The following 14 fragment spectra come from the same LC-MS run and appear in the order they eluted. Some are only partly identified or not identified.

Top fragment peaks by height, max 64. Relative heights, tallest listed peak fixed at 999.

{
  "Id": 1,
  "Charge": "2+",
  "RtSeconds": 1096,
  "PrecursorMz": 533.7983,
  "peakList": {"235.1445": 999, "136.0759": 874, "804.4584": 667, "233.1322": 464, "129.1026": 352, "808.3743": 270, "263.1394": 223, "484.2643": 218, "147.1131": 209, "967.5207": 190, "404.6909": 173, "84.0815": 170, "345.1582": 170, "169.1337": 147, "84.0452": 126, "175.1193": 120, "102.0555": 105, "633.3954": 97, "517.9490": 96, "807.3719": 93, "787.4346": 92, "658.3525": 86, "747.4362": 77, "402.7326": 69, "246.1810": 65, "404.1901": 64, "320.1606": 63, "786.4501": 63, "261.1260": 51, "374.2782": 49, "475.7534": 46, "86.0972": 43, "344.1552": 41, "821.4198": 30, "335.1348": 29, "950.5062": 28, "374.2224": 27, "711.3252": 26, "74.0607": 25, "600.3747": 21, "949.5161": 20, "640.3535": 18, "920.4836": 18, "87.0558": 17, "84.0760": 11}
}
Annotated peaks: 147.1131 y1 | 246.1810 y2 | 374.2782 y3 | 633.3954 y6 | 747.4362 y7 | 374.2224 y7++ | 804.4584 y8 | 402.7326 y8++ | 967.5207 y9 | 484.2643 y9++ | 263.1394 b2 | 320.1606 b3 | 821.4198 b8 | 920.4836 b9 | 129.1026 y1-H2O | 786.4501 y8-H2O | 787.4346 y8-NH3 | 949.5161 y9-H2O | 475.7534 y9-NH3++ | 235.1445 a2 | 335.1348 internal YGN | 74.0607 Imm-T | 84.0815 Imm-K-NH3 | 87.0558 Imm-N | 136.0759 Imm-Y
Peptide call: VYGNTGTKVK
Confidence: very strong, 99%
PTMs: none; Calculated monoisotopic mass: 1065.5819 Da; Matched intensity: 69%; Organism: Mus musculus

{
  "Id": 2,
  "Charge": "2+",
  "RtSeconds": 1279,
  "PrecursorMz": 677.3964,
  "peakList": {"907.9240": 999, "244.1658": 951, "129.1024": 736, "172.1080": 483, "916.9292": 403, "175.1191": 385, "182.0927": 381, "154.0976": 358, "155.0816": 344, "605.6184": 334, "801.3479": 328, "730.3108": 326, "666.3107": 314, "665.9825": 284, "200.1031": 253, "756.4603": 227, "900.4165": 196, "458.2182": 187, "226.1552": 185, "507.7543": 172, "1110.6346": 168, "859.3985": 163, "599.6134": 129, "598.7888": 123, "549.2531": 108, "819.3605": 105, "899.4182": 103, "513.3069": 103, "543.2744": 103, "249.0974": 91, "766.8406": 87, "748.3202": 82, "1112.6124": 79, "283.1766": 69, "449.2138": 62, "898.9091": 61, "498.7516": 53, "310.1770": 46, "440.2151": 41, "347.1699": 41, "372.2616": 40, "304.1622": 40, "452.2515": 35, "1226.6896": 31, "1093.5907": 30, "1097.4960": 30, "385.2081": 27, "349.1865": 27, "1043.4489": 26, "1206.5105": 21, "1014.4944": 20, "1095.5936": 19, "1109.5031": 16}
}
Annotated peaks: 244.1658 y2 | 372.2616 y3 | 756.4603 y7 | 1112.6124 y10 | 1110.6346 b10 | 129.1024 y1-H2O | 226.1552 y2-H2O | 1095.5936 y10-NH3 | 1093.5907 b10-NH3
Peptide call: KLNNQPSLSKPK
Confidence: strong, 90%
PTMs: none; Calculated monoisotopic mass: 1352.7776 Da; Matched intensity: 24%; Organism: Mus musculus

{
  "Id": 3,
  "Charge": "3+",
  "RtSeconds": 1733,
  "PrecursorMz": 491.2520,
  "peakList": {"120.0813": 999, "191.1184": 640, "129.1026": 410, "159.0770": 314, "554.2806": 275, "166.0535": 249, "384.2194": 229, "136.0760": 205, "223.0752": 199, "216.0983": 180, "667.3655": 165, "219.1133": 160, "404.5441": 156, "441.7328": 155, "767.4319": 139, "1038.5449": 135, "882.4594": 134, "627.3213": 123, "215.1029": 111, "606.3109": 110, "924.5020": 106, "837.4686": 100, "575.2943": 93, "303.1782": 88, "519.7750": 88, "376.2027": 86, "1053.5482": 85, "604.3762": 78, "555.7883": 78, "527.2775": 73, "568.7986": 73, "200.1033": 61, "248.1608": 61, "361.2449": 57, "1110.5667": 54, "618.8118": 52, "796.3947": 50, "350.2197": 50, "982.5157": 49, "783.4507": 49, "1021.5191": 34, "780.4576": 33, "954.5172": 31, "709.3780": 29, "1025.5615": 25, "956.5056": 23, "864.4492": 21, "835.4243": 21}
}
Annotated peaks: 303.1782 y2 | 554.2806 y4 | 667.3655 y5 | 837.4686 y7 | 924.5020 y8 | 1038.5449 y9 | 519.7750 y9++ | 627.3213 y11++ | 219.1133 b2 | 1021.5191 y9-NH3 | 575.2943 y10-NH3++ | 618.8118 y11-NH3++ | 191.1184 a2 | 216.0983 internal SQ | 120.0813 Imm-F
Peptide call: AFSQNSGLINHQR
Confidence: very strong, 99%
PTMs: none; Calculated monoisotopic mass: 1470.7328 Da; Matched intensity: 48%

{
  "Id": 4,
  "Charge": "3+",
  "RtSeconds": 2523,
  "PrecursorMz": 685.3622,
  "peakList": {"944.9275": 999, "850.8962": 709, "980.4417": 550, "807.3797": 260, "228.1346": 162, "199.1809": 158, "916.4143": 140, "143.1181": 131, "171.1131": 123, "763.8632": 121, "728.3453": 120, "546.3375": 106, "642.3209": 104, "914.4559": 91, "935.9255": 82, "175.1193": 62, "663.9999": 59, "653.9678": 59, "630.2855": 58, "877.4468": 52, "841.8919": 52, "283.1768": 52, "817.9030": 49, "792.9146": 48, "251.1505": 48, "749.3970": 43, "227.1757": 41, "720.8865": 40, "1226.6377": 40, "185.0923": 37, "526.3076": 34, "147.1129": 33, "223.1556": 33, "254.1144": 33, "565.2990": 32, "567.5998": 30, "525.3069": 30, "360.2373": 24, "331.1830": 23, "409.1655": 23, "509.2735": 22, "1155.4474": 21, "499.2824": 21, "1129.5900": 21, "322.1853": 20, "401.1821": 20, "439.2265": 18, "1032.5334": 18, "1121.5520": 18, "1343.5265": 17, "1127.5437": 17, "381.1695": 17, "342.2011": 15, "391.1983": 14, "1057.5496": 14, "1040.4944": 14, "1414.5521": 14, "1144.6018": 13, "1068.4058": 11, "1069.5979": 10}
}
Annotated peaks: 147.1129 y1 | 509.2735 y4 | 720.8865 y12++ | 749.3970 y13++ | 792.9146 y14++ | 914.4559 y16++ | 227.1757 b2 | 342.2011 b3 | 199.1809 a2
Peptide call: LIDQSGPPHEPKFVYQAK
Confidence: strong, 90%
PTMs: none; Calculated monoisotopic mass: 2053.0633 Da; Matched intensity: 9%; Organism: Mus musculus

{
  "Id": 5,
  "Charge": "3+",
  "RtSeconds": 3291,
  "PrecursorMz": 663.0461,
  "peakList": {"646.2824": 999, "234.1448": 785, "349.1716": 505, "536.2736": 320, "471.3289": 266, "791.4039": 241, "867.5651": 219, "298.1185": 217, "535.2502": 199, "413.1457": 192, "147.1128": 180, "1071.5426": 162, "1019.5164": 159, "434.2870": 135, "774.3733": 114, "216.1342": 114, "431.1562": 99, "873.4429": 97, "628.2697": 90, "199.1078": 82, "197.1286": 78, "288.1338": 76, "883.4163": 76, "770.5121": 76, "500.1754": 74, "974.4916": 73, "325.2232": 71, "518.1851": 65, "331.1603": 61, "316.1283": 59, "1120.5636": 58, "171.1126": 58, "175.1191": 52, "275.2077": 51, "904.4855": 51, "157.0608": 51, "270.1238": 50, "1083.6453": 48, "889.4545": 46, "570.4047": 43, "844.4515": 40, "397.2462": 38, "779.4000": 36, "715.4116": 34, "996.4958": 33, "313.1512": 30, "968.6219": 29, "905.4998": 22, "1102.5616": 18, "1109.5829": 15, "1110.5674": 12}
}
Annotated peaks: 147.1128 y1 | 275.2077 y2 | 471.3289 y4 | 770.5121 y7 | 867.5651 y8 | 434.2870 y8++ | 968.6219 y9 | 1083.6453 y10 | 791.4039 b7 | 904.4855 b8 | 1019.5164 b9 | 1120.5636 b10 | 774.3733 b7-NH3 | 1102.5616 b10-H2O | 325.2232 internal PVK | 397.2462 internal PSLV
Peptide call: FRSTGLELDTPSLVPVKK
Confidence: very strong, 99%
PTMs: none; Calculated monoisotopic mass: 1986.1150 Da; Matched intensity: 26%; Organism: Mus musculus

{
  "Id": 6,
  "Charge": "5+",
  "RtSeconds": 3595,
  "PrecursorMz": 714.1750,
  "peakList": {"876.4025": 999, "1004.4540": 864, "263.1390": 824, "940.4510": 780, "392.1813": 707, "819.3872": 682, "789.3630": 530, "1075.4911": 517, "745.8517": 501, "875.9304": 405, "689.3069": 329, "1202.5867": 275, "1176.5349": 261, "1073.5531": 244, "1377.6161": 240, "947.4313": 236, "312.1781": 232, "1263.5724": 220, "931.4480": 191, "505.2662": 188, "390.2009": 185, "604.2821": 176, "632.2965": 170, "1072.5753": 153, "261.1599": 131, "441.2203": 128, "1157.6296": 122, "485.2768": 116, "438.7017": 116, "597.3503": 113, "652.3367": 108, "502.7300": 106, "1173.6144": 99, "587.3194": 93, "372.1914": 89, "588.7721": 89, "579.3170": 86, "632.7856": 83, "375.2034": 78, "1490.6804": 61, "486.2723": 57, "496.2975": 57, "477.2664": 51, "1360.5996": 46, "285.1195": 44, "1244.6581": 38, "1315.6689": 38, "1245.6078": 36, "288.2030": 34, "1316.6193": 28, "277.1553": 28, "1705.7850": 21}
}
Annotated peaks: 288.2030 y2 | 496.2975 y4 | 597.3503 y5 | 486.2723 y9++ | 1072.5753 y10 | 1173.6144 y11 | 587.3194 y11++ | 1244.6581 y12 | 477.2664 y9-H2O++
Peptide call: VKPEEENAVLKFPEQAGTLQNATTSSSLTAHLR
Confidence: weak, 60%
Apparently also in the isolation window: YVELFLNSTAGASGGAYEHR, 3+, precursor 714.68. Ions: 263.1390 b2 | 312.1781 y2 | 392.1813 b3 | 441.2203 y3 | 505.2662 b4 | 604.2821 y4 | 652.3367 b5 | 789.3630 y7 | 947.4313 y9 | 1004.4540 y10 | 1075.4911 y11 | 1176.5349 y12 | 1263.5724 y13 | 1377.6161 y14

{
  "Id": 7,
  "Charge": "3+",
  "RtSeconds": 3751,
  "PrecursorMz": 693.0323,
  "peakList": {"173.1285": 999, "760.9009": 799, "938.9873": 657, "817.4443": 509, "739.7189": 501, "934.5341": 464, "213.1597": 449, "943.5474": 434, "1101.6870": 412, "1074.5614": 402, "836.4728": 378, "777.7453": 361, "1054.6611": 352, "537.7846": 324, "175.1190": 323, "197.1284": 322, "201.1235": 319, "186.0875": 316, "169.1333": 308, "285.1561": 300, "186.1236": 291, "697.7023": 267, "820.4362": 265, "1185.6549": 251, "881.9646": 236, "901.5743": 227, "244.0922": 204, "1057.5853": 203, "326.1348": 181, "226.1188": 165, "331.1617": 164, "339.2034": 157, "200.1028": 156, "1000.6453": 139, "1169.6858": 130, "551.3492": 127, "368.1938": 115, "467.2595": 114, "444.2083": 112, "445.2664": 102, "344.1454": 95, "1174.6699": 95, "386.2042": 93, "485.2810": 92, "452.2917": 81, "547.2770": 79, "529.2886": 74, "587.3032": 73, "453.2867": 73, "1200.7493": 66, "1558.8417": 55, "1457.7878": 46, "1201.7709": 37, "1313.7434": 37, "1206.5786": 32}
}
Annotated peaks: 175.1190 y1 | 445.2664 y3 | 547.2770 y8++ | 760.9009 y12++ | 817.4443 y13++ | 881.9646 y14++ | 938.9873 y15++ | 201.1235 b2 | 444.2083 b4 | 173.1285 a2
Peptide call: SLNELGIKELYAWDNRR
Confidence: strong, 90%
PTMs: none; Calculated monoisotopic mass: 2076.0752 Da; Matched intensity: 30%; Organism: Mus musculus

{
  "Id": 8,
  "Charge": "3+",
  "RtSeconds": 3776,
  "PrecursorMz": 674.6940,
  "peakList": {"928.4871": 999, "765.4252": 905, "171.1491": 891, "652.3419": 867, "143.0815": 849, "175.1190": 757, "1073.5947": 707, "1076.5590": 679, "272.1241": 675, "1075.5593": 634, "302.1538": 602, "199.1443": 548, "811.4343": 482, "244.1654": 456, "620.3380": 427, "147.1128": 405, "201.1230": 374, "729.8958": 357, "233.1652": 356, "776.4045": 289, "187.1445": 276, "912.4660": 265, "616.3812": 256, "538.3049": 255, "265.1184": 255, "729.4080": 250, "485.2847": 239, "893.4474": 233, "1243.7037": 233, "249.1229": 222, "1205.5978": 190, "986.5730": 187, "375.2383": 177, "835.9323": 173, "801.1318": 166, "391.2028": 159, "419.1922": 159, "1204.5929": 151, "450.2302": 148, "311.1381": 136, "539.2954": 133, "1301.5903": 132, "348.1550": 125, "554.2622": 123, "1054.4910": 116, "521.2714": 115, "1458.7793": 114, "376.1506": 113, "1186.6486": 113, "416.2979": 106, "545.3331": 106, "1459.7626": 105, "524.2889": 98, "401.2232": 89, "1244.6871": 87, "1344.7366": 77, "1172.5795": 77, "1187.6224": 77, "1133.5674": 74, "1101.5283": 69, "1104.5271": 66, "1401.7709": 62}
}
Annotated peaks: 175.1190 y1 | 416.2979 y3 | 545.3331 y4 | 616.3812 y5 | 986.5730 y8 | 1073.5947 y9 | 1243.7037 y11 | 1344.7366 y12 | 1401.7709 y13 | 1458.7793 y14 | 729.8958 y14++ | 811.4343 y15++ | 912.4660 y17++ | 199.1443 b2 | 302.1538 b3 | 401.2232 b4 | 171.1491 a2
Peptide call: VVCVYGGTGISEQIAELKR
Confidence: very strong, 99%
PTMs: none; Calculated monoisotopic mass: 2021.0616 Da; Matched intensity: 31%; Organism: Mus musculus
Apparently also in the isolation window: AAEFYINYVTR, 2+, precursor 673.84. Ions: 143.0815 b2 | 272.1241 b3 | 375.2383 y3 | 419.1922 b4 | 652.3419 y5 | 765.4252 y6 | 928.4871 y7 | 1075.5593 y8 | 1204.5929 y9

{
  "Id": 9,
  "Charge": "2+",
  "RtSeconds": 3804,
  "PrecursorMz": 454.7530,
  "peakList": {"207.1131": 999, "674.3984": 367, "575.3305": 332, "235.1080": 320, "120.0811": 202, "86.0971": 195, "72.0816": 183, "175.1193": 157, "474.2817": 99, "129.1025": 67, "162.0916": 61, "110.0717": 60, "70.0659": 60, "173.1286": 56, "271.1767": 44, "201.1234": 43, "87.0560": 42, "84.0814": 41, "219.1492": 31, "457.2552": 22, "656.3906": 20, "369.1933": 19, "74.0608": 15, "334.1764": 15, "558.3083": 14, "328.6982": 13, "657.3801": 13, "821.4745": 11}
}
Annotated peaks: 175.1193 y1 | 474.2817 y3 | 575.3305 y4 | 674.3984 y5 | 821.4745 y6 | 235.1080 b2 | 334.1764 b3 | 271.1767 y2-NH3 | 457.2552 y3-NH3 | 558.3083 y4-NH3 | 656.3906 y5-H2O | 328.6982 y5-H2O++ | 207.1131 a2 | 173.1286 internal VT-CO | 201.1234 internal VT | 72.0816 Imm-V | 74.0608 Imm-T | 86.0971 Imm-L/I | 120.0811 Imm-F
Peptide call: SFVTWLR
Confidence: very strong, 99%
PTMs: none; Calculated monoisotopic mass: 907.4916 Da; Matched intensity: 89%; Organism: Mus musculus

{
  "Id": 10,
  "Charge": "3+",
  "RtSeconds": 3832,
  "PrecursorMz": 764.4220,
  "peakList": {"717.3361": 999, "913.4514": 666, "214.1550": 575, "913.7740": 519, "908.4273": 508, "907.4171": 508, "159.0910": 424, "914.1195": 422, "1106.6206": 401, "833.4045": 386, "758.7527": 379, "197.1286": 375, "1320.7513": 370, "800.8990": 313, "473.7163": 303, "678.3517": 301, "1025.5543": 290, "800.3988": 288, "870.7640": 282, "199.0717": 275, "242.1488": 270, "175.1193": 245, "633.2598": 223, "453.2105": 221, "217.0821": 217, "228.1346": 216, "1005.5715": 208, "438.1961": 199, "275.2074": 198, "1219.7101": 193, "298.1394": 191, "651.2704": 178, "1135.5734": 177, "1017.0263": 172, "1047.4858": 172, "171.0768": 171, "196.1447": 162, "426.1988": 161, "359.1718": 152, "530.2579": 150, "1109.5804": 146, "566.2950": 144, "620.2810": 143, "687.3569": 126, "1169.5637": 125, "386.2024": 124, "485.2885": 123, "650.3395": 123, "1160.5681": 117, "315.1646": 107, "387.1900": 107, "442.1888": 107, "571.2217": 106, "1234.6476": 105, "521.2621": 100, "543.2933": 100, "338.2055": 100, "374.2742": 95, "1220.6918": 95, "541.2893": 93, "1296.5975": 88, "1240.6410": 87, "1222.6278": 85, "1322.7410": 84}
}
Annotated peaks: 275.2074 y2 | 374.2742 y3 | 1005.5715 y8 | 1106.6206 y9 | 1219.7101 y10 | 1320.7513 y11 | 1025.5543 y18++ | 242.1488 b2 | 338.2055 b3-NH3 | 214.1550 a2 | 543.2933 internal WKEV | 159.0910 Imm-W
Peptide call: QLLDETSAITLTSTWKEVKK
Confidence: strong, 90%
PTMs: none; Calculated monoisotopic mass: 2290.2420 Da; Matched intensity: 21%; Organism: Mus musculus

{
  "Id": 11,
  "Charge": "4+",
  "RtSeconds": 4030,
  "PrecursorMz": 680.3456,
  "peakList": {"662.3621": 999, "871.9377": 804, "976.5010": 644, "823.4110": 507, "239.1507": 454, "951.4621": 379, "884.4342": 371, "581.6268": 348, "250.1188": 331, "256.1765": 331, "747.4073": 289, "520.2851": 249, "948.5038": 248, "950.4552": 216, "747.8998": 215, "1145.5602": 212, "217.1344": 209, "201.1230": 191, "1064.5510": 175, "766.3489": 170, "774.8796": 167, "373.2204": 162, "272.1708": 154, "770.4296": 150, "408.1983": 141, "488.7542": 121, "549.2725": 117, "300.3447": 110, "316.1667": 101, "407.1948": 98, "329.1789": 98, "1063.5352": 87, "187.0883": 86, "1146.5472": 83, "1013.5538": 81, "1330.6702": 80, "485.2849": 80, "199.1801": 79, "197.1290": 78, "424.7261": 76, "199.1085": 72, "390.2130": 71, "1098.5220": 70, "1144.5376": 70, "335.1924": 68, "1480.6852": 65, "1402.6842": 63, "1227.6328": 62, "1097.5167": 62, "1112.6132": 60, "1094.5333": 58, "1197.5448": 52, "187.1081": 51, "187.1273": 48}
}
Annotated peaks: 272.1708 y2 | 373.2204 y3 | 520.2851 y4 | 329.1789 y5++ | 770.4296 y6 | 1013.5538 y8 | 1112.6132 y9 | 1227.6328 y10 | 1330.6702 y11 | 774.8796 y13++ | 823.4110 y14++ | 549.2725 y14+++ | 871.9377 y15++ | 581.6268 y15+++ | 256.1765 b2 | 662.3621 b6 | 424.7261 b7++ | 976.5010 b8 | 488.7542 b8++ | 239.1507 b2-NH3 | 217.1344 b4-NH3++ | 948.5038 a8 | 199.1085 internal TP | 316.1667 internal PFA | 407.1948 internal PPPD
Peptide call: VRPPPDWQPPFACDVDKLHFTPR
Confidence: very strong, 99%
PTMs: none; Calculated monoisotopic mass: 2717.3537 Da; Matched intensity: 62%; Organism: Mus musculus

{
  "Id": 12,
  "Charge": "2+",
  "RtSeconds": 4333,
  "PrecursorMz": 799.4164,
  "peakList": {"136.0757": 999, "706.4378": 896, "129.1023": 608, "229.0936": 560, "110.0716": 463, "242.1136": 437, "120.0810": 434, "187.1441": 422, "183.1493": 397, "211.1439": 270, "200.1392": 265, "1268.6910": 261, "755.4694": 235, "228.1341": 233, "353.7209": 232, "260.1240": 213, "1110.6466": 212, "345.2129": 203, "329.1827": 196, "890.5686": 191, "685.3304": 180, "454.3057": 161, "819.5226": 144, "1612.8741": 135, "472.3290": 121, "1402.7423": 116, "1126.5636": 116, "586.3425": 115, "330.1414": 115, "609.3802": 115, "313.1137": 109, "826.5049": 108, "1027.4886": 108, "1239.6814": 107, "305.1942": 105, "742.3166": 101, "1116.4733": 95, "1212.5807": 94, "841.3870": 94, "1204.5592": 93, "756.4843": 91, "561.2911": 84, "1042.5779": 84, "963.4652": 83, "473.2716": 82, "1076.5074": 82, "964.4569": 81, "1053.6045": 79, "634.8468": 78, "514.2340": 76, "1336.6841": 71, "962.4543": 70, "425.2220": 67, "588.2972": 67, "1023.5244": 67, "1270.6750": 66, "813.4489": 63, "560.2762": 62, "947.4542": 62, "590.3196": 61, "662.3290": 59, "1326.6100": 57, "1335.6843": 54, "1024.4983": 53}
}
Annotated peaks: 755.4694 y7 | 826.5049 y8 | 1268.6910 y12 | 634.8468 y12++ | 229.0936 b2 | 330.1414 b3 | 129.1023 y1-H2O | 313.1137 b3-NH3
Peptide call: NNTPECLAPADLLVK
Confidence: strong, 90%
PTMs: none; Calculated monoisotopic mass: 1596.8181 Da; Matched intensity: 18%; Organism: Mus musculus

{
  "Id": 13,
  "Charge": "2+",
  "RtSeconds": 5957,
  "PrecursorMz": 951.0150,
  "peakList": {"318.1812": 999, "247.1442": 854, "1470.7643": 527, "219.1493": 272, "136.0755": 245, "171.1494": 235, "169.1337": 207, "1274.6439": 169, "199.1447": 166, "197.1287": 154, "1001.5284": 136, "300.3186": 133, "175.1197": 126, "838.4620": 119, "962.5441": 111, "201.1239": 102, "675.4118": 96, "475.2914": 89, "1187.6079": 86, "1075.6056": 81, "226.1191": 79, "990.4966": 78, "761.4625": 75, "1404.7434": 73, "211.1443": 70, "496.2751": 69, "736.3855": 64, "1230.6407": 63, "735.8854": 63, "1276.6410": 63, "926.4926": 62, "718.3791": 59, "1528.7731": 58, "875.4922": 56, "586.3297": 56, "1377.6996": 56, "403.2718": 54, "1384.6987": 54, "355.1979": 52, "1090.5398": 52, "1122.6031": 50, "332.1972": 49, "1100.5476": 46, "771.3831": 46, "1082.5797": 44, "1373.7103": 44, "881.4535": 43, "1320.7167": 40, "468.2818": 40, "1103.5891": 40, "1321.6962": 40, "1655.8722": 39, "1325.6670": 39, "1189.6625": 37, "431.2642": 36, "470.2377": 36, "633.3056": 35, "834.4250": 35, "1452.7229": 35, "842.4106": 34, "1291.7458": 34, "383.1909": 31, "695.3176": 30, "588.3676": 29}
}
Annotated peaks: 475.2914 y4 | 588.3676 y5 | 675.4118 y6 | 838.4620 y7 | 1001.5284 y8 | 1187.6079 y9 | 1274.6439 y10 | 1373.7103 y11 | 1470.7643 y12 | 735.8854 y12++ | 247.1442 b2 | 318.1812 b3 | 431.2642 b4 | 219.1493 a2 | 403.2718 a4 | 169.1337 internal PV-CO | 197.1287 internal PV | 201.1239 internal SL | 211.1443 internal LP | 332.1972 internal FAL | 470.2377 internal PVSW | 633.3056 internal PVSWY | 136.0755 Imm-Y | 736.3855 y12++ 13C
Peptide call: VFALPVSWYYSLSQIK
Confidence: very strong, 99%
PTMs: none; Calculated monoisotopic mass: 1900.0135 Da; Matched intensity: 64%; Organism: Mus musculus

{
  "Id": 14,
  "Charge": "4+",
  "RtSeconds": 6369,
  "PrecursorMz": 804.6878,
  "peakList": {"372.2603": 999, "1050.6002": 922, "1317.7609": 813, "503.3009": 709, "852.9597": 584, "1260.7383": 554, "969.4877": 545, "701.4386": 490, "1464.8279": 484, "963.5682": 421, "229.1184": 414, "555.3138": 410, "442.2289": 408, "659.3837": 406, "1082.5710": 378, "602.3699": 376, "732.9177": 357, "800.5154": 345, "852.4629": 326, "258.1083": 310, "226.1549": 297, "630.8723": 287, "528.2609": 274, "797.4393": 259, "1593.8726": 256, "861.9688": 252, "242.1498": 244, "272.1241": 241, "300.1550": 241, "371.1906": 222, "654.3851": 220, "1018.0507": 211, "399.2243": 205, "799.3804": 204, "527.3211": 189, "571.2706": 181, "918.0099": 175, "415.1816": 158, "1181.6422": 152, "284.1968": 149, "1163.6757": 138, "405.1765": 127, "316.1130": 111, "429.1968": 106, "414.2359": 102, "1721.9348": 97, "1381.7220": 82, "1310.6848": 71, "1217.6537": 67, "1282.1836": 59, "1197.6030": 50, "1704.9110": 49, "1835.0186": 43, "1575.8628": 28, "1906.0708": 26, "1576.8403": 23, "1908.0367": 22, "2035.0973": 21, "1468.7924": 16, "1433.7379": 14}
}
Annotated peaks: 372.2603 y3 | 503.3009 y4 | 602.3699 y5 | 701.4386 y6 | 963.5682 y8 | 1050.6002 y9 | 1163.6757 y10 | 1260.7383 y11 | 630.8723 y11++ | 1317.7609 y12 | 659.3837 y12++ | 1464.8279 y13 | 732.9177 y13++ | 1593.8726 y14 | 797.4393 y14++ | 1721.9348 y15 | 1835.0186 y16 | 918.0099 y16++ | 2035.0973 y18 | 1018.0507 y18++ | 284.1968 b3 | 399.2243 b4 | 555.3138 b6 | 654.3851 b7 | 969.4877 b10 | 1082.5710 b11 | 1181.6422 b12 | 1310.6848 b13 | 1381.7220 b14 | 1575.8628 y14-H2O | 1576.8403 y14-NH3 | 1704.9110 y15-NH3 | 852.4629 y15-H2O++ | 852.9597 y15-NH3++ | 527.3211 a6 | 226.1549 internal PK | 229.1184 internal ID | 242.1498 internal LQ | 258.1083 internal QE | 272.1241 internal DGV | 300.1550 internal VEA | 316.1130 internal EAD | 371.1906 internal LQE | 405.1765 internal QEF | 415.1816 internal VEAD | 429.1968 internal EADL | 442.2289 internal EALQ
Peptide call: GLIDGVVEADLVEALQEFGPISYVVVMPKK
Confidence: very strong, 99%
PTMs: none; Calculated monoisotopic mass: 3214.7199 Da; Matched intensity: 90%; Organism: Mus musculus

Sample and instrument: Sample: Mus musculus. Experimental condition: material: nuclear extract; extract: GFP-trap immunoprecipitate. Digestion enzyme: trypsin. Instrument and fragmentation method: Q Exactive HF-X, HCD.